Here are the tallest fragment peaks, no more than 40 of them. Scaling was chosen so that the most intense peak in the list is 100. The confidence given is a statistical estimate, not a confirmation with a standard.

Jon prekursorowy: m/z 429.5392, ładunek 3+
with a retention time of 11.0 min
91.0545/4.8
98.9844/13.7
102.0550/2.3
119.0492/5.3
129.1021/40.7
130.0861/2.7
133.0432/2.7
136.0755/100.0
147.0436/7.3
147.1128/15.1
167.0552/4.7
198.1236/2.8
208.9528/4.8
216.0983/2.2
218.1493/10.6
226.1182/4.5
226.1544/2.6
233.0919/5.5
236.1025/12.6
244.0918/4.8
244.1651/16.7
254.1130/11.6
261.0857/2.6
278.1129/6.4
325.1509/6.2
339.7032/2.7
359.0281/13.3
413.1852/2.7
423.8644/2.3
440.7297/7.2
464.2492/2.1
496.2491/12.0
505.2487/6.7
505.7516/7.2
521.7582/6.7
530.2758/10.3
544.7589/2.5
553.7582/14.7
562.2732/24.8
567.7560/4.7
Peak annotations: y1 +K = 147.11, y5 2+ = 339.70, y7 2+ +SD = 440.73, y8 2+ +E = 505.25, y9 2+ +N = 562.27, b2 +YN = 278.11, y1-H2O = 129.10, y1-NH3 = 130.09, y8-H2O 2+ = 496.25, y9-CH4SO 2+ = 530.28, y9-NH3 2+ = 553.76, b2-NH3 = 261.09, precursor-NH3 3+ = 423.86, NE-CO internal = 216.10, NE internal = 244.09, imm. E = 102.06, imm. Y = 136.08, y8 2+ 13C = 505.75
Proposed peptide: YNESDKQM[Oxidation]KK [99%]
Modified residues: oxidation on M8
Molecular formula: C53H87N15O20S
Error: -1.1 ppm
Share of listed intensity explained: 64%
Bonds covered: 5 of 9
Organism: Homo sapiens
Order taken from the database: S4-D5, K6-K9

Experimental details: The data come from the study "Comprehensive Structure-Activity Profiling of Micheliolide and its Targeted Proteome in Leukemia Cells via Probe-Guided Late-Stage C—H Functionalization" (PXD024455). Organism: Homo sapiens. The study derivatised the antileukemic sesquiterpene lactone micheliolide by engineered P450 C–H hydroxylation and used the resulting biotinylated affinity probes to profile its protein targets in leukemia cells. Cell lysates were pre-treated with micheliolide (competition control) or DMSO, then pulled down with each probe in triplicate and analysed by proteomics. Experimental condition: strain: M9-ENL1; material: cell lysate; extract: neutravidin pull-down with biotinylated micheliolide probe. Protease: trypsin. Acquisition details: instrument Q Exactive Plus, fragmentation HCD.